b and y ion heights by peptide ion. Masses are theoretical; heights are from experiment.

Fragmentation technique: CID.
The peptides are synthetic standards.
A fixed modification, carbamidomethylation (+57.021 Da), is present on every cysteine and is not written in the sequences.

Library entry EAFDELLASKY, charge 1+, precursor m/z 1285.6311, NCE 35
397.208 5 y3
463.182 13 b4
468.245 24 y4
581.329 43 y5
592.225 11 b5
694.413 33 y6
705.309 48 b6
818.393 77 b7
823.456 66 y7
889.430 94 b8
938.483 17 y8
976.462 62 b9
1085.551 22 y9
1104.557 100 b10
1156.589 17 y10

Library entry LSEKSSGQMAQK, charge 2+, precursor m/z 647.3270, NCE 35
201.123 1 b2
275.171 4 y2
316.666 1 b6++
330.166 3 b3
345.177 3 b7++
346.208 8 y3
375.184 1 y7++
409.206 1 b8++
418.700 1 y8++
458.261 8 b4
474.726 3 b9++
477.249 11 y4
482.748 24 y9++
510.245 3 b10++
545.293 12 b5
547.269 22 y10++
574.274 2 b11++
590.785 26 y11++
605.308 3 y5
632.325 7 b6
662.329 17 y6
689.346 2 b7
749.361 35 y7
817.405 8 b8
836.393 100 y8
948.445 10 b9
964.488 16 y9
1019.483 12 b10
1093.531 5 y10
1147.541 15 b11
1180.563 1 y11

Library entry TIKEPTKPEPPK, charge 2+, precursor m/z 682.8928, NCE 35
215.139 1 b2
244.166 5 y2
335.692 1 b6++
341.218 34 y3
343.234 3 b3
348.208 1 y6++
398.732 1 y7++
447.258 3 y8++
448.266 1 b8++
470.261 1 y4
472.277 41 b4
511.779 3 y9++
561.314 1 b10++
567.314 20 y5
569.329 1 b5
575.827 63 y10++
609.840 3 b11++
632.369 4 y11++
670.377 1 b6
695.409 2 y6
796.456 1 y7
798.472 7 b7
893.509 100 y8
895.525 3 b8
1022.552 29 y9
1024.567 43 b9
1121.620 3 b10
1150.647 11 y10
1218.673 1 b11
1263.731 1 y11